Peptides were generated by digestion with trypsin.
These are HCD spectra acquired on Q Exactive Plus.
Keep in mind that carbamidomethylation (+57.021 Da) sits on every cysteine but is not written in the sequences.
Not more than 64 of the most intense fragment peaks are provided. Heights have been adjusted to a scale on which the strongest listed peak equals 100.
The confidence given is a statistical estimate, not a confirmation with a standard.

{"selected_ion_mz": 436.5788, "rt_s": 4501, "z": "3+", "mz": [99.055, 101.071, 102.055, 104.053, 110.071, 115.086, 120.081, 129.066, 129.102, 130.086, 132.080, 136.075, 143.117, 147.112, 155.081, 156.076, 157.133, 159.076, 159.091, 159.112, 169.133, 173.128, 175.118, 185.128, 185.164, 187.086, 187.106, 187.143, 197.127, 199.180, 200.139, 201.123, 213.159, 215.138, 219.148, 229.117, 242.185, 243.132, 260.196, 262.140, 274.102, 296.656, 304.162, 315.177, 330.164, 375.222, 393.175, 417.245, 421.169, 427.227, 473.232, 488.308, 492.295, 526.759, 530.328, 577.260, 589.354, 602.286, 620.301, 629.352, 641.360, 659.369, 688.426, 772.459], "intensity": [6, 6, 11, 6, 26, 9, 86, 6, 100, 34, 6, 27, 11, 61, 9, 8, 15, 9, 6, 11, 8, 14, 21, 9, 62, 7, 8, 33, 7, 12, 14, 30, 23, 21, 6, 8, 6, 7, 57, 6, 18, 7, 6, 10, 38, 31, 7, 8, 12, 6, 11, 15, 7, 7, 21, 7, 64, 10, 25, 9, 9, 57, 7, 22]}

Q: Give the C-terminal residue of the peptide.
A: Lysine [K].

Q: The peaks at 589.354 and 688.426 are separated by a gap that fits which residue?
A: A difference of 99.072 is observed; it matches valine (V), residue mass 99.068.

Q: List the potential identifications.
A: {"AKTGDFVTIDLK": "confident, 99%"}

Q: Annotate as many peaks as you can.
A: imm F = 120.08 | y1-H2O = 129.10 | y1-NH3 = 130.09 | y1 = 147.11 | b2 = 200.14 | y2-H2O = 242.19 | y2 = 260.20 | internal TGD = 274.10 | internal TID = 330.16 | y3 = 375.22 | internal TGDF = 421.17 | b5 = 473.23 | y4 = 488.31 | y5 = 589.35 | b6-H2O = 602.29 | b6 = 620.30 | y6 = 688.43

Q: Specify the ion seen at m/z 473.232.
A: m/z 473.232 is b5: the first 5 residues (AKTGD), charge 1+.

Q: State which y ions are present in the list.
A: y1, y2, y3, y4, y5 and y6.

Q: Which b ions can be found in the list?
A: b2, b5 and b6.